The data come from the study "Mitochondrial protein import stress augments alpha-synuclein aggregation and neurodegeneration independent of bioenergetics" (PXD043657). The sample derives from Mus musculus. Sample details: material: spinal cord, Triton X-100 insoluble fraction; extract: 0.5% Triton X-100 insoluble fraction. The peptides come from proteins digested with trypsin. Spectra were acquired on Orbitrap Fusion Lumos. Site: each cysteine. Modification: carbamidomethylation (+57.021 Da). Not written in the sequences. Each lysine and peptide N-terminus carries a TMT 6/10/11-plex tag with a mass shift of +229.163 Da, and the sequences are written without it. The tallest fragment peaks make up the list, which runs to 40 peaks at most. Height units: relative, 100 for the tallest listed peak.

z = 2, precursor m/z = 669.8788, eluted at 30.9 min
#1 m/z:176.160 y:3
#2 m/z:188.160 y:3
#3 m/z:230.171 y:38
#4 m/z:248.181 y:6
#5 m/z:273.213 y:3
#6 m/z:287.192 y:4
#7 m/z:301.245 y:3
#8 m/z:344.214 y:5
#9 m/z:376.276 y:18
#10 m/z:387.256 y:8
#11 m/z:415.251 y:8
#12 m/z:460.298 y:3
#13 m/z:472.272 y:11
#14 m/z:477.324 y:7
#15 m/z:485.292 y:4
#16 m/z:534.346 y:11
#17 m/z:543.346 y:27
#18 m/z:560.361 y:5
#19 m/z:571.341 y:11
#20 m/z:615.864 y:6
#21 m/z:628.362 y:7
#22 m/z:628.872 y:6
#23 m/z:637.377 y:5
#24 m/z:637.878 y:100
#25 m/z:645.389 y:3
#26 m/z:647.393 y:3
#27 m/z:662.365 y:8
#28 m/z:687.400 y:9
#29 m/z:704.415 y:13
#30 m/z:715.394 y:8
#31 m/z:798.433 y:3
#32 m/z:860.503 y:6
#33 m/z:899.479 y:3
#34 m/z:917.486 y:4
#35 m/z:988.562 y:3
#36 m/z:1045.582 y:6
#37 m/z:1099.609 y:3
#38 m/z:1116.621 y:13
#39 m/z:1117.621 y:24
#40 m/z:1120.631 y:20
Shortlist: {"GGAGVGSM(+15.99)TK": "confident"}
Chemical formula: C50[13C]8H101N13[15N]2O18S; Monoisotopic mass: 1337.7379 Da; Precursor error: +3.9 ppm; Intensity explained: 70%; Protein: Small ribosomal subunit protein eS19 (Rps19, Q9CZX8); Protein positions: 68-77; Observed mass: 1337.743 Da
Labelled peaks:
#1 m/z:176.160 y:3 id:unknown
#2 m/z:188.160 y:3 id:unknown
#3 m/z:230.171 y:38 id:whole tag
#4 m/z:248.181 y:6 id:unknown
#5 m/z:273.213 y:3 id:unknown
#6 m/z:287.192 y:4 id:b1
#7 m/z:301.245 y:3 id:unknown
#8 m/z:344.214 y:5 id:b2
#9 m/z:376.276 y:18 id:y1
#10 m/z:387.256 y:8 id:a3
#11 m/z:415.251 y:8 id:b3
#12 m/z:460.298 y:3 id:y2-NH3
#13 m/z:472.272 y:11 id:b4
#14 m/z:477.324 y:7 id:y2
#15 m/z:485.292 y:4 id:unknown
#16 m/z:534.346 y:11 id:unknown
#17 m/z:543.346 y:27 id:a5
#18 m/z:560.361 y:5 id:y3-CH4SO
#19 m/z:571.341 y:11 id:b5
#20 m/z:615.864 y:6 id:unknown
#21 m/z:628.362 y:7 id:b6
#22 m/z:628.872 y:6 id:unknown
#23 m/z:637.377 y:5 id:unknown
#24 m/z:637.878 y:100 id:parent-CH4SO++
#25 m/z:645.389 y:3 id:unknown
#26 m/z:647.393 y:3 id:y4-CH4SO
#27 m/z:662.365 y:8 id:unknown
#28 m/z:687.400 y:9 id:a7
#29 m/z:704.415 y:13 id:y5-CH4SO
#30 m/z:715.394 y:8 id:b7
#31 m/z:798.433 y:3 id:b8-CH4SO
#32 m/z:860.503 y:6 id:y7-CH4SO
#33 m/z:899.479 y:3 id:b9-CH4SO
#34 m/z:917.486 y:4 id:unknown
#35 m/z:988.562 y:3 id:y9-CH4SO
#36 m/z:1045.582 y:6 id:unknown
#37 m/z:1099.609 y:3 id:unknown
#38 m/z:1116.621 y:13 id:unknown
#39 m/z:1117.621 y:24 id:unknown
#40 m/z:1120.631 y:20 id:unknown